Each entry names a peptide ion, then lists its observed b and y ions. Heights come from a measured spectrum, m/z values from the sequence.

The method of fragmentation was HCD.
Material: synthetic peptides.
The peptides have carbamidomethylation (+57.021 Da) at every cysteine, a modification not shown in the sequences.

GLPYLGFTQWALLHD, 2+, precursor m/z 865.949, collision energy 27
134.045, 6 y1;
171.113, 14 b2;
268.166, 19 b3;
271.104, 35 y2;
384.188, 16 y3;
431.229, 27 b4;
497.272, 22 y4;
544.313, 15 b5;
568.309, 22 y5;
754.388, 16 y6;
780.896, 100 y13++;
799.430, 16 b14++;
837.438, 91 y14++;
882.447, 12 y7;
983.495, 30 y8;
1130.563, 24 y9;
1187.584, 89 y10;
1300.668, 40 y11;
1463.732, 10 y12

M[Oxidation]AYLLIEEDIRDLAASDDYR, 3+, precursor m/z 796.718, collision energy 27
175.119, 7 y1;
219.080, 30 b2;
338.182, 32 y2;
382.143, 53 b3;
453.209, 5 y3;
495.227, 16 b4;
608.311, 14 b5;
647.823, 26 y11++;
705.336, 7 y12++;
721.395, 4 b6;
726.305, 6 y6;
739.863, 6 b12++;
769.858, 12 y13++;
834.379, 51 y14++;
890.921, 78 y15++;
947.463, 100 y16++;
1004.005, 86 y17++;
1085.537, 57 y18++;
1121.055, 15 y19++

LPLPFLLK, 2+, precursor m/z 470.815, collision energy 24
147.113, 3 y1;
211.144, 28 b2;
260.197, 1 y2;
309.205, 2 y5++;
324.228, 7 b3;
365.747, 4 y6++;
414.273, 100 y7++;
617.402, 46 y5;
681.433, 4 b6;
730.486, 24 y6;
794.517, 2 b7;
827.539, 28 y7

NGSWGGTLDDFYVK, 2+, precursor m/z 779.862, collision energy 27
147.113, 14 y1;
172.072, 29 b2;
246.181, 13 y2;
259.104, 24 b3;
409.245, 9 y3;
556.313, 12 y4;
650.814, 18 y11++;
671.340, 13 y5;
694.330, 3 y12++;
722.841, 2 y13++;
786.367, 14 y6;
899.451, 19 y7;
1000.499, 12 y8;
1057.520, 31 y9;
1114.542, 100 y10;
1300.621, 51 y11;
1387.653, 5 y12;
1444.674, 3 y13

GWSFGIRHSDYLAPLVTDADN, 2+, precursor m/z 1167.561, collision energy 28
133.061, 5 y1;
248.088, 8 y2;
319.125, 7 y3;
331.140, 3 b3;
434.152, 4 y4;
535.199, 24 y5;
572.270, 9 b10++;
634.268, 13 y6;
653.802, 24 b11++;
710.344, 32 b12++;
745.862, 80 b13++;
794.389, 29 b14++;
804.415, 9 b7;
843.908, 4 y15++;
844.405, 56 y8;
850.931, 35 b15++;
900.450, 24 y16++;
900.465, 24 b16++;
915.442, 13 y9;
928.961, 3 y17++;
941.474, 7 b8;
950.989, 6 b17++;
1008.502, 20 b18++;
1028.506, 6 b9;
1044.021, 8 b19++;
1101.534, 12 b20++;
1143.533, 31 b10;
1306.596, 10 b11;
1306.616, 10 y12;
1419.680, 34 b12;
1490.718, 100 b13;
1686.808, 2 y15;
1700.854, 10 b15;
1799.892, 9 y16;
1799.923, 9 b16

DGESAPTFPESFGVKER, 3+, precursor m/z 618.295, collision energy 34
173.056, 36 b2;
175.119, 44 y1;
294.677, 1 y5++;
302.098, 39 b3;
304.162, 6 y2;
389.130, 10 b4;
411.727, 6 y7++;
432.257, 8 y3;
460.167, 7 b5;
476.248, 8 y8++;
524.775, 100 y9++;
531.325, 3 y4;
588.346, 17 y5;
598.309, 68 y10++;
648.833, 9 y11++;
697.359, 100 y12++;
732.878, 12 y13++;
735.415, 9 y6;
776.394, 5 y14++;
822.447, 21 y7;
951.489, 14 y8;
1048.542, 100 y9;
1195.611, 10 y10;
1296.658, 5 y11

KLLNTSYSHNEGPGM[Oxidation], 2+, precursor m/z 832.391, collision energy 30
166.053, 26 y1;
223.075, 19 y2;
242.186, 17 b2;
320.127, 100 y3;
355.270, 26 b3;
377.149, 80 y4;
469.313, 6 b4;
506.192, 11 y5;
522.777, 5 b9++;
570.361, 8 b5;
579.799, 12 b10++;
620.234, 15 y6;
644.320, 15 b11++;
657.393, 6 b6;
672.831, 22 b12++;
711.801, 3 y13++;
721.357, 9 b13++;
749.868, 25 b14++;
757.293, 13 y7;
820.456, 10 b7;
844.325, 16 y8;
907.488, 7 b8;
1007.389, 8 y9;
1044.547, 14 b9;
1094.421, 10 y10;
1158.590, 12 b10;
1195.468, 8 y11;
1287.633, 12 b11;
1309.511, 6 y12;
1344.654, 6 b12;
1422.595, 1 y13

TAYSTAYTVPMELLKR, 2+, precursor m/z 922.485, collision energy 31
173.092, 10 b2;
175.119, 12 y1;
336.155, 12 b3;
423.187, 3 b4;
524.235, 3 b5;
529.382, 8 y4;
595.272, 3 b6;
758.336, 2 b7;
836.442, 2 y14++;
886.518, 100 y7;
985.586, 23 y8;
1086.634, 48 y9;
1249.697, 45 y10;
1320.734, 20 y11;
1421.782, 11 y12;
1508.814, 7 y13

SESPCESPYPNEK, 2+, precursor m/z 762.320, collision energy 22
147.113, 2 y1;
217.082, 12 b2;
276.155, 1 y2;
304.114, 11 b3;
390.198, 1 y3;
401.167, 1 b4;
487.251, 23 y4;
561.197, 3 b5;
562.240, 2 y9++;
610.766, 100 y10++;
650.314, 1 y5;
654.282, 65 y11++;
690.240, 6 b6;
718.804, 1 y12++;
747.367, 12 y6;
777.272, 5 b7;
834.399, 10 y7;
874.325, 1 b8;
963.442, 3 y8;
1037.388, 6 b9;
1123.472, 2 y9;
1134.441, 1 b10;
1220.525, 8 y10;
1248.484, 1 b11;
1307.557, 4 y11;
1377.526, 1 b12

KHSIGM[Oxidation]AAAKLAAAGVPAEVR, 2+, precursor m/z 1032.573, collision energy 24
175.119, 14 y1;
266.161, 4 b2;
274.187, 18 y2;
466.277, 8 b4;
571.320, 41 y5;
727.410, 15 y7;
747.417, 6 b16++;
798.447, 8 y8;
812.408, 6 b8;
856.480, 7 y18++;
869.484, 15 y9;
883.445, 5 b9;
899.996, 50 y19++;
940.521, 17 y10;
968.525, 100 y20++;
1011.540, 16 b10;
1053.605, 21 y11;
1124.625, 9 b11;
1181.700, 8 y12;
1195.662, 7 b12;
1252.737, 8 y13;
1266.699, 8 b13;
1323.774, 11 y14;
1493.826, 14 b16